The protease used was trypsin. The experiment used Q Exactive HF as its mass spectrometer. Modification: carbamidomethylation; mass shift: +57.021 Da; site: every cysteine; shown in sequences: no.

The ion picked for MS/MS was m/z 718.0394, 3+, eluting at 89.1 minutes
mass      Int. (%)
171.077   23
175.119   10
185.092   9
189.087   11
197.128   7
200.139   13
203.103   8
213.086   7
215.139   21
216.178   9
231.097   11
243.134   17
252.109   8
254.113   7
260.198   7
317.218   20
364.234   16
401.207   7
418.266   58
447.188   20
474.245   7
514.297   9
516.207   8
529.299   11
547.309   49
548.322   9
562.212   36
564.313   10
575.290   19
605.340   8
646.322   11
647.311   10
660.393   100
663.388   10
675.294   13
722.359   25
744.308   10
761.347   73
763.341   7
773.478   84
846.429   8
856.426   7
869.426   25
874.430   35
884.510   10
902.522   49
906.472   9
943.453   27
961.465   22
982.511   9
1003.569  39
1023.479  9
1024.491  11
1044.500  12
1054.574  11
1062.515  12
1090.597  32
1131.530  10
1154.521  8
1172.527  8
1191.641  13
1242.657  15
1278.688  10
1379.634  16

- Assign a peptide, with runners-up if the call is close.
  KAPSFDDLSTSTEILETGIK (0.99)

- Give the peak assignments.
  171.077 [int(ST-H2O)], 185.092 [int(PS)], 189.087 [int(ST)], 200.139 [b2], 203.103 [int(TE-CO)], 213.086 [int(TE-H2O)], 215.139 [int(EI-CO)], 231.097 [int(TE)], 243.134 [int(EI)], 260.198 [y2], 317.218 [y3], 418.266 [y4], 447.188 [int(PSFD)], 529.299 [y5-H2O], 547.309 [y5], 562.212 [int(PSFDD)], 646.322 [b6], 660.393 [y6], 761.347 [b7], 773.478 [y7], 856.426 [b8-H2O], 874.430 [b8], 884.510 [y8-H2O], 902.522 [y8], 943.453 [b9-H2O], 961.465 [b9], 1003.569 [y9], 1044.500 [b10-H2O], 1062.515 [b10], 1090.597 [y10], 1131.530 [b11-H2O], 1191.641 [y11], 1278.688 [y12], 1379.634 [b13]

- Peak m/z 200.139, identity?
  The ion at m/z 200.139 is b2, corresponding to the first 2 residues (KA), charge 1+.

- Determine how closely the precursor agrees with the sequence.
  Using the theoretical m/z of 718.0388, one obtains an error of +0.8 ppm.

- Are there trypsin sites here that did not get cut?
  After K1; 1 in total.